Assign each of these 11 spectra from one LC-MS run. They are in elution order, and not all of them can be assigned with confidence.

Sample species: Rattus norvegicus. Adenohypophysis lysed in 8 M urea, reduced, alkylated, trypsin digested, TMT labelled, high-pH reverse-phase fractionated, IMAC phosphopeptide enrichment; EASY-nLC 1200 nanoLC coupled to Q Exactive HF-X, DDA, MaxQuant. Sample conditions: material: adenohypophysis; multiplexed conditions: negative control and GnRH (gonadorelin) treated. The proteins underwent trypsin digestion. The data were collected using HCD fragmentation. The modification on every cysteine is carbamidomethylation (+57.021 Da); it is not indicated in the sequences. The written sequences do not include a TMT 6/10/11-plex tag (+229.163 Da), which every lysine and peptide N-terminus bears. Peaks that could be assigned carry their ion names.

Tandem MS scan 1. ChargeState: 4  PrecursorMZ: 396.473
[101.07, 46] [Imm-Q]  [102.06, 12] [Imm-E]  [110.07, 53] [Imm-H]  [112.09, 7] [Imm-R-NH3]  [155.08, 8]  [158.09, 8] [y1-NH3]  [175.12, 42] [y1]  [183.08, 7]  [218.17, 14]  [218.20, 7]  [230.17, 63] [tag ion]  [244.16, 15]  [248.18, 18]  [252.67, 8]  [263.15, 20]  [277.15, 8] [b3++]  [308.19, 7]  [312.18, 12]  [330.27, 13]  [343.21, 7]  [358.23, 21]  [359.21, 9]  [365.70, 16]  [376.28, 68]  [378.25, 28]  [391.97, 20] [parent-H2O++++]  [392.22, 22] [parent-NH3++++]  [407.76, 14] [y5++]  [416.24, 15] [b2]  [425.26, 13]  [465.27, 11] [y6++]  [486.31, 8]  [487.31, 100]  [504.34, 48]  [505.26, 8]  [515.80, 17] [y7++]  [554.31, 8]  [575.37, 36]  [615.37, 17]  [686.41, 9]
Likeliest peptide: EGHTDGKPQR (0.99)
Theoretical neutral mass: 1581.8629 Da
Bond coverage: 5 of 9
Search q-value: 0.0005

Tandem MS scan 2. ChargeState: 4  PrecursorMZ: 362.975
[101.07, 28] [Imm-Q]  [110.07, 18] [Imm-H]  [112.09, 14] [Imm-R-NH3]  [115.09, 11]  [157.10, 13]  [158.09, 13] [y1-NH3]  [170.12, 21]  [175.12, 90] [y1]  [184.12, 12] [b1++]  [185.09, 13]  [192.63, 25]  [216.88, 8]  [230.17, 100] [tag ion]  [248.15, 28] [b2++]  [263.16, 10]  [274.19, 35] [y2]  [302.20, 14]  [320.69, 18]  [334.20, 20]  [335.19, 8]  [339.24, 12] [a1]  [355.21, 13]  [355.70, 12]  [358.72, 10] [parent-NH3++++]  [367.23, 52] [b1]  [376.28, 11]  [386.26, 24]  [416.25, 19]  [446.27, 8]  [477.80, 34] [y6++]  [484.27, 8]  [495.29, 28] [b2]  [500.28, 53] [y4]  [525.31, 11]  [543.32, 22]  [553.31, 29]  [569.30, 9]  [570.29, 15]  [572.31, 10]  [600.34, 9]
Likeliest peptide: HQPKPEVR (0.99)
Theoretical neutral mass: 1447.8665 Da
Bond coverage: 5 of 7
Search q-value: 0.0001

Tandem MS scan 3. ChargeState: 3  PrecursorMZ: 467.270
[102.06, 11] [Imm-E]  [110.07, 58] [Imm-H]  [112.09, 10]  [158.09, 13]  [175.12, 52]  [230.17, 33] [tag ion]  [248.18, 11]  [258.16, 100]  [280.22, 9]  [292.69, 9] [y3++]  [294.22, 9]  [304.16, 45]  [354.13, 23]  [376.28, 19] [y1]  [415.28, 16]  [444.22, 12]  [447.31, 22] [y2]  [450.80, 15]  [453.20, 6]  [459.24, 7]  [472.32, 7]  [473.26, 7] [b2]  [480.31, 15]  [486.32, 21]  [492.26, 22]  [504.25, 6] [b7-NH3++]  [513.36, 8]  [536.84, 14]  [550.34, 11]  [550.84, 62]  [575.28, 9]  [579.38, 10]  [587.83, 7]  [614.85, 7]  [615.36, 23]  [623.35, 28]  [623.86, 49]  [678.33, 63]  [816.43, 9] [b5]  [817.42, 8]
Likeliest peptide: NELTEHAK (0.95)
Theoretical neutral mass: 1398.7873 Da
Bond coverage: 4 of 7
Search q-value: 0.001

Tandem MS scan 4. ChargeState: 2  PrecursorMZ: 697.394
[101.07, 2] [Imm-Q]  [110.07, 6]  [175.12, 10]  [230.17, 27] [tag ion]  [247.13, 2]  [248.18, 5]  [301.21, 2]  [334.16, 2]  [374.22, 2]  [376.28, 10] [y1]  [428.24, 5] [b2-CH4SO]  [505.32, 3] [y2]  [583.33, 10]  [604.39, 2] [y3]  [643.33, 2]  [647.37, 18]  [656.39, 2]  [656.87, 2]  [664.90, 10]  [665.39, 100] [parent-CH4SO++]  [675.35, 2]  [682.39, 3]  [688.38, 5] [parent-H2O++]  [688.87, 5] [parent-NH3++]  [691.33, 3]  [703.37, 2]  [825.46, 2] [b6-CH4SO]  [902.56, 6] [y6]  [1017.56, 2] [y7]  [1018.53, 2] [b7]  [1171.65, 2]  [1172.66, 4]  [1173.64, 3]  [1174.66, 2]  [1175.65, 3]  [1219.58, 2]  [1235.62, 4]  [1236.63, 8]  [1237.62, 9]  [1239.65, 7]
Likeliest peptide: M(ox)DGQLVEK (0.90)
Theoretical neutral mass: 1392.7688 Da
Bond coverage: 5 of 7
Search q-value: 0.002

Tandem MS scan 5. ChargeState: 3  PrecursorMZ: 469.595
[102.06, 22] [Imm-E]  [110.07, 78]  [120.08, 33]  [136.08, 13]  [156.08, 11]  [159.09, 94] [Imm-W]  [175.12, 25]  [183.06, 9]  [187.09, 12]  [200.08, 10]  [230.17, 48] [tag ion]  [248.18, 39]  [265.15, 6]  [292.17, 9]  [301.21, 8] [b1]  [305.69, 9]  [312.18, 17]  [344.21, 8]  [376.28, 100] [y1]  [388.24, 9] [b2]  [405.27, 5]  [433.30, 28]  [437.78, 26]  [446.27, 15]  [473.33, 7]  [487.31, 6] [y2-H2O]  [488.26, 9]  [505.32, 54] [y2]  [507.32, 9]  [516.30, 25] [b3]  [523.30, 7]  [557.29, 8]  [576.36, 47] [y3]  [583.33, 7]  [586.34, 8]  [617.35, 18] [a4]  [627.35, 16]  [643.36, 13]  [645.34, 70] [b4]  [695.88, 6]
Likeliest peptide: ASQEWAEK (0.99)
Theoretical neutral mass: 1405.7607 Da
Bond coverage: 7 of 7
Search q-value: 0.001

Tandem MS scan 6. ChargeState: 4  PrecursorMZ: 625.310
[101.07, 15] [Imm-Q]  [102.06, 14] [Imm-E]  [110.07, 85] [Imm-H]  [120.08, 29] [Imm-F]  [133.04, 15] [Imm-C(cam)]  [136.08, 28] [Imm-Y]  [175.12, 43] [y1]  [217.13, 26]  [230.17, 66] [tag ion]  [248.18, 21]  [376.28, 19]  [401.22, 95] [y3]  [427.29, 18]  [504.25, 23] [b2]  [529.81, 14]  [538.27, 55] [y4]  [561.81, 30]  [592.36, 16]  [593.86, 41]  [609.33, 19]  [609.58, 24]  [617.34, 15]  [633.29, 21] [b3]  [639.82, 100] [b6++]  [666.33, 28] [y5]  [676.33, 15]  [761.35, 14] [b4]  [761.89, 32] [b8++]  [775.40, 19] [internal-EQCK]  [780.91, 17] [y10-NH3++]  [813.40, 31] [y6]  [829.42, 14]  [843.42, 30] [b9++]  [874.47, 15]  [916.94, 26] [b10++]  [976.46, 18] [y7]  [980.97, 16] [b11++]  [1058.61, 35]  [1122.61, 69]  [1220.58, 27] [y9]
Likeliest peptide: NCEQCKPFYFQHPER (0.99)
Theoretical neutral mass: 2497.2037 Da
Bond coverage: 10 of 14
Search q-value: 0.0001

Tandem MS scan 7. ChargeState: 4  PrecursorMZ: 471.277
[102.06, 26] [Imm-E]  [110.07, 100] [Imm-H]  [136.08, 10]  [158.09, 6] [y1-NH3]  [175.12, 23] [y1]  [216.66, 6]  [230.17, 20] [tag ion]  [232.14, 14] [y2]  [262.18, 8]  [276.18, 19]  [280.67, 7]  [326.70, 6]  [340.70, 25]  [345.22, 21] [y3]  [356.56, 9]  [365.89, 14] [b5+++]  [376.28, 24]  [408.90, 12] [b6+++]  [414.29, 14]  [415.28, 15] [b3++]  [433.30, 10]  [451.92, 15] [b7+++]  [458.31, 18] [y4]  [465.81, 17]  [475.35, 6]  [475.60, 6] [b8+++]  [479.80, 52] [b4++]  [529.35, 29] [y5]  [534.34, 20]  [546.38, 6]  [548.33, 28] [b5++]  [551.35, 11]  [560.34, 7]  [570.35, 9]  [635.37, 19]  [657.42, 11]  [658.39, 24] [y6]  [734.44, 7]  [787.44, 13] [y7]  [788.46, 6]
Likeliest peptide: KLEEHEEALLGR (0.99)
Theoretical neutral mass: 1881.0726 Da
Bond coverage: 9 of 11
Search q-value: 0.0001

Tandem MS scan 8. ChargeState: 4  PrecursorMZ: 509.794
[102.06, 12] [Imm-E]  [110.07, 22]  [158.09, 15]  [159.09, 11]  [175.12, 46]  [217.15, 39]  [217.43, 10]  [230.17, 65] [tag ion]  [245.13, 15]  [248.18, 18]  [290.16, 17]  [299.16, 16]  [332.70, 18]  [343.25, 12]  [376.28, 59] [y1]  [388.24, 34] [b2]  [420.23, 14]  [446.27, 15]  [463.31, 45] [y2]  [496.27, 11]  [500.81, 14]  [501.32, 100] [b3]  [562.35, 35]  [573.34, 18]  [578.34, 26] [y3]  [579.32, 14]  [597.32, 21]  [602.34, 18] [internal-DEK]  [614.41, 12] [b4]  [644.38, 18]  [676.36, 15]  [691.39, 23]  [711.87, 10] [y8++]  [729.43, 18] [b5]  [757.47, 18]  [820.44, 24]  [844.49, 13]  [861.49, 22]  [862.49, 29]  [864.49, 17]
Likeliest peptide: SALIDEKDQDSK (0.99)
Theoretical neutral mass: 2035.1406 Da
Bond coverage: 7 of 11
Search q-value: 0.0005

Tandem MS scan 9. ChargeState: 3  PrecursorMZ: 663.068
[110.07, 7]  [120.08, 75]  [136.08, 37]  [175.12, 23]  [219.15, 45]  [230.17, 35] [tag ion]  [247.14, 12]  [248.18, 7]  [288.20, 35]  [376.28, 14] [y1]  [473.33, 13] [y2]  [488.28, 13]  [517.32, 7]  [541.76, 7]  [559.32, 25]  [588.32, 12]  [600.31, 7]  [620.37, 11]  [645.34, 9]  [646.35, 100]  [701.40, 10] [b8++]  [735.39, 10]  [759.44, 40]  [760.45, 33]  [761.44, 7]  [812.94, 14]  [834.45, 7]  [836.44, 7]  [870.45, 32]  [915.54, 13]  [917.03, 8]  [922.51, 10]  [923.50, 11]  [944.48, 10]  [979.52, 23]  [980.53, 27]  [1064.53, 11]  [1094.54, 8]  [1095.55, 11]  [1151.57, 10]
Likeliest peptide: SQLEKPMEIPK (0.70); alternatively SSARAAEAKQGLALR (0.10)

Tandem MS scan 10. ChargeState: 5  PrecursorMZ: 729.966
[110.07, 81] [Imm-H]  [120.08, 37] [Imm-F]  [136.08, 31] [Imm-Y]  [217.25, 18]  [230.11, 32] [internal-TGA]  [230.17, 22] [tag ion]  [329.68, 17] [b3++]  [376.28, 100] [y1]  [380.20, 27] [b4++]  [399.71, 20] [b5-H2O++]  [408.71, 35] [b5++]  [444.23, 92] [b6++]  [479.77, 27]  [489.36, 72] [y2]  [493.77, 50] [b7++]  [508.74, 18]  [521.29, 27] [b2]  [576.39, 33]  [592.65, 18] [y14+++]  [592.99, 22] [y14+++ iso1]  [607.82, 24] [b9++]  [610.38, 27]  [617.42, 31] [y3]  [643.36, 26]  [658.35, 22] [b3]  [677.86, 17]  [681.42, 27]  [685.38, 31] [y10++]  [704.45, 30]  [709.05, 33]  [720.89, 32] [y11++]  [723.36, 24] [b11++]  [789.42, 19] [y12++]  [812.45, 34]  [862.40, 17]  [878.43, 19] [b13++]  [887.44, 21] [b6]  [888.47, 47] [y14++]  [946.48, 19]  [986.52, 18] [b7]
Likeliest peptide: YQHTGAVLDCAFYDPTHAWSGGLDHQLK (0.99)
Theoretical neutral mass: 3644.7876 Da
Bond coverage: 16 of 27
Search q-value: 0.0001

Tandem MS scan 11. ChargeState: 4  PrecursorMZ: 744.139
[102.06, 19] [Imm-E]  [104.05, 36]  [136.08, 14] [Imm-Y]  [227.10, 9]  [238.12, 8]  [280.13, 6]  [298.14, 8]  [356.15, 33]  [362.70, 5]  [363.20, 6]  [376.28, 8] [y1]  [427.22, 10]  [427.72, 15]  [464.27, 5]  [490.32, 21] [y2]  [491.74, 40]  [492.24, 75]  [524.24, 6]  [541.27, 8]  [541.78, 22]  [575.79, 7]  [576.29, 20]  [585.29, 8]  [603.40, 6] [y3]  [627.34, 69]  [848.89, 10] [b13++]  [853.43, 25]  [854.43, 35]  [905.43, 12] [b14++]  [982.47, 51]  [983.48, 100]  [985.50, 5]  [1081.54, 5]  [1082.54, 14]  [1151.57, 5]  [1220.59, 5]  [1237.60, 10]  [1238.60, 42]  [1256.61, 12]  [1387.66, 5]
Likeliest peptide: ELACDDPETEHVALIAVDYLNK (0.60)